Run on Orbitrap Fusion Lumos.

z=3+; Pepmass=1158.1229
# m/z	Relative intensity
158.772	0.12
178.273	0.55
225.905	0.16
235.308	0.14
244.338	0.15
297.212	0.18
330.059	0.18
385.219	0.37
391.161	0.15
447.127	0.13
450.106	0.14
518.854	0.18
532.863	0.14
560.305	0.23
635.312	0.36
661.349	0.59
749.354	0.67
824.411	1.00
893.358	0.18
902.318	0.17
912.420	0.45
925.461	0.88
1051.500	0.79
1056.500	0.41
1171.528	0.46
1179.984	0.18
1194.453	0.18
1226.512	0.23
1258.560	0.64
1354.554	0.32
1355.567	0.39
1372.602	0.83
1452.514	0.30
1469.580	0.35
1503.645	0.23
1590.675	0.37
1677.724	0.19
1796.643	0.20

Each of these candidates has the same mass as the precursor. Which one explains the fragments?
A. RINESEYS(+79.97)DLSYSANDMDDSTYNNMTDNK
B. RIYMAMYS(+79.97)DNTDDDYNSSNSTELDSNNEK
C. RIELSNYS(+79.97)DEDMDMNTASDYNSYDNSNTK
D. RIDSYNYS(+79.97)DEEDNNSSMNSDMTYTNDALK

RIDSYNYS(+79.97)DEEDNNSSMNSDMTYTNDALK, choice D. The matched b and y ions number 0 for A, 1 for B, 0 for C and 16 for D.

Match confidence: very strong, 99%
Ion assignments: b3 = 385.219; y5 = 560.305; b5 = 635.312; y6 = 661.349; b6 = 749.354; y7 = 824.411; b7 = 912.420; y8 = 925.461; y9 = 1056.500; y10 = 1171.528; b9 = 1194.453; y11 = 1258.560; b11-98 = 1354.554; y12-17 = 1355.567; y12 = 1372.602; b11 = 1452.514; b12-98 = 1469.580; y13 = 1503.645; y14 = 1590.675